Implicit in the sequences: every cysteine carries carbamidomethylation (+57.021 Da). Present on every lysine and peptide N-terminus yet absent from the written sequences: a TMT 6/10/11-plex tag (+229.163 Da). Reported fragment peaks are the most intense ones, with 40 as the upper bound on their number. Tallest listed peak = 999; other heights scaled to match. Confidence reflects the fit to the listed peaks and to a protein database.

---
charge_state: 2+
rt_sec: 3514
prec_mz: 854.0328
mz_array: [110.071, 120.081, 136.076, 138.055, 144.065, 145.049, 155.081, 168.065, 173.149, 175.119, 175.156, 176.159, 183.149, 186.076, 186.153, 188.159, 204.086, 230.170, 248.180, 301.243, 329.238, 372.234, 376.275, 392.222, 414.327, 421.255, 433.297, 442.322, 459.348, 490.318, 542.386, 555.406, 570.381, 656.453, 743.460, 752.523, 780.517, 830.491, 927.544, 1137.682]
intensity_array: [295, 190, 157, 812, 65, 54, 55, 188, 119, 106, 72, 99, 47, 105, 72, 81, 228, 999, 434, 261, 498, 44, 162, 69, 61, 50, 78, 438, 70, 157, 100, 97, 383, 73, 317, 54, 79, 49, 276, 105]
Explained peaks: 230.17 (cleaved tag); 301.24 (a1); 329.24 (b1); 372.23 (y6++); 376.28 (y1); 414.33 (a2); 433.30 (y2); 442.32 (b2); 490.32 (y3); 542.39 (a3); 570.38 (b3); 743.46 (y6); 752.52 (a5); 780.52 (b5); 830.49 (y7); 927.54 (y8); 1137.68 (y10)
Top hit: VLQPLPSPGVGGK - confident
Modifications: only the fixed ones; Molecular formula: C73[13C]8H137N17[15N]2O20; Calculated monoisotopic mass: 1706.0496 Da; Mass error: +0.8 ppm; Matched intensity: 53%; Bond coverage: 9 of 12; From protein: Collagen alpha-3(VI) chain (COL6A3, P12111); Protein positions: 1219-1231; Precursor neutral mass: 1706.051 Da

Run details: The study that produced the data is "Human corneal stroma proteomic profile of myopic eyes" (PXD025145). The sample material stems from Homo sapiens. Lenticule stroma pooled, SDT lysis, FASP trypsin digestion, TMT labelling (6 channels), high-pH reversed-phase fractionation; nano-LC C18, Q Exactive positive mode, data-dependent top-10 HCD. Sample details: run type: fraction series; material: corneal stroma tissue (surgical lenticule); clinical group: myopia; tmt channels: low myopia (3 pools) and high myopia (3 pools); fraction: fraction 14. The enzyme used for digestion was trypsin. The peptide ions were fragmented by HCD; the mass spectrometer was Q Exactive.